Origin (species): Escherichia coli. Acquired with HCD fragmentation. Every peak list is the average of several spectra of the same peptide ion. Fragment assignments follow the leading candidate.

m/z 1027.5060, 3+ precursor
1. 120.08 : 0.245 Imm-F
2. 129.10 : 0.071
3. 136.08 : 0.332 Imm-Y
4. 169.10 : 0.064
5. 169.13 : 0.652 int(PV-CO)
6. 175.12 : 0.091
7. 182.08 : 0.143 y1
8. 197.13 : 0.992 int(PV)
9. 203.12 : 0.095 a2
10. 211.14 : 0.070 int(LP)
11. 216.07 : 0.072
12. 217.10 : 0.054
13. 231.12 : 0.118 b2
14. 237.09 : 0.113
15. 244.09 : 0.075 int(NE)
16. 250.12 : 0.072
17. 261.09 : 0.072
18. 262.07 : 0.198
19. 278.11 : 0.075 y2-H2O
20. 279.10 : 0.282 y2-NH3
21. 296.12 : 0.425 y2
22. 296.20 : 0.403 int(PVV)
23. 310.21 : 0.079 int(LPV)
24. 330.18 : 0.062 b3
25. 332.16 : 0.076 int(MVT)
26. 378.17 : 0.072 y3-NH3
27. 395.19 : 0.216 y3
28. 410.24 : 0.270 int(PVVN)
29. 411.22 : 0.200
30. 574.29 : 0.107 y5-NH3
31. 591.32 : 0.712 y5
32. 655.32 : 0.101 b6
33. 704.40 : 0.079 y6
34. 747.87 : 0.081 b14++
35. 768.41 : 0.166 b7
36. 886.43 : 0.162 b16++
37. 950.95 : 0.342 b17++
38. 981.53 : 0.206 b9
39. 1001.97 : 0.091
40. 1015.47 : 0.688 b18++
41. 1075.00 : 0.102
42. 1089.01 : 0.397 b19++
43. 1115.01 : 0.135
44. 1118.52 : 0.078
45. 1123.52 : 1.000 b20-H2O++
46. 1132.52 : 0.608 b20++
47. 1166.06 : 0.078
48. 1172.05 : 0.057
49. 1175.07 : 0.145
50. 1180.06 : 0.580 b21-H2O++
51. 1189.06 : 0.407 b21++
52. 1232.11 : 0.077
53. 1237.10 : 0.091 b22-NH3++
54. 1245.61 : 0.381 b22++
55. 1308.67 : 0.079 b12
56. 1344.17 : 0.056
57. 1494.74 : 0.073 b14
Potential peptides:
  VMVTSHLGRPTEGEYNEEFSLLPVVNY (firm)
PTMs: none; Calculated monoisotopic mass: 3079.4961 Da; Intensity explained: 86%